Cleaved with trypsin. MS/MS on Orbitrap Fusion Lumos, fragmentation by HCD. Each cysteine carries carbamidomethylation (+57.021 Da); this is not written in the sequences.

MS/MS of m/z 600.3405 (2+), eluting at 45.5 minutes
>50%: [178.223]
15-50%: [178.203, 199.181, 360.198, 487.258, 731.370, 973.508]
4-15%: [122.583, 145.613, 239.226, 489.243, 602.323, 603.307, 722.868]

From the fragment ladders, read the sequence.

Precursor at m/z 600.3405 and 2+, hence neutral mass 1198.666 Da.

With water plus a proton (19.018) as the starting point, the y ladder from the C-terminus reads:
y(n) 360.198: +341.180 = a gap, not read here
y(n) 489.243: +129.045 = E
y(n) 602.323: +113.080 = L/I
y(n) 731.370: +129.047 = E
y(n) 973.508: +242.138 = perhaps E + L/I, or K + N (order unknown)
From the last y ion up to MH+: 226.17 = tentatively L/I + L/I

Result: (226.17 Da)(242.138 Da)ELE(341.180 Da), incomplete where a mass is shown. I and L are not distinguished.

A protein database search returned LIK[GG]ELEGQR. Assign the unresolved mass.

226.17: LI, 226.168 by calculation
242.138: K[GG], 242.138 by calculation
341.180: GQR, 341.181 by calculation
Total: 1198.667 Da calculated, 1198.666 Da from the precursor.

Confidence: 0.99
Fragment assignments:
- 360.198: y3
- 489.243: y4
- 602.323: y5
- 731.370: y6
- 973.508: y7
- 487.258: y7²⁺
- 199.181: a2